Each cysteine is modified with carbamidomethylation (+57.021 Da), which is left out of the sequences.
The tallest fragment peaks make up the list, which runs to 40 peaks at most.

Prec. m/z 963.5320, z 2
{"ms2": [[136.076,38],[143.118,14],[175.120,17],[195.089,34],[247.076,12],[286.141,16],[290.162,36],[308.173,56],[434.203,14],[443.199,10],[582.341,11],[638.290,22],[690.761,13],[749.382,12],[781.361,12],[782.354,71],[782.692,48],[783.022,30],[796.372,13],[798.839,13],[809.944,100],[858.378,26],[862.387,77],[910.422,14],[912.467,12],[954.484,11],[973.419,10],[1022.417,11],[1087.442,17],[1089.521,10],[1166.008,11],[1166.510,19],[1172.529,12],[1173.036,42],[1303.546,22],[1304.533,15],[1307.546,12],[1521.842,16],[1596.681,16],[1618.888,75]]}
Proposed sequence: HGLPPSETIAIVEHINAK [60%]
Neutral mass: 1925.049 Da
Peaks accounted for: 582.34 = y5, 1521.84 = y14, 1618.89 = y15, 809.94 = y15++, 195.09 = b2, 308.17 = b3, 290.16 = b3-H2O

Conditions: Organism: Homo sapiens. Recorded for this sample: strain: HEK293T; material: cells; genotype: overexpression of Flag-tagged human RIPK1; treatment: anti-Flag pull-down of Flag-RIPK1; extract: anti-Flag immunoprecipitate, in-gel tryptic digest. Proteins were cut into peptides with trypsin. Fragmentation was carried out by HCD, with Orbitrap Fusion as the instrument.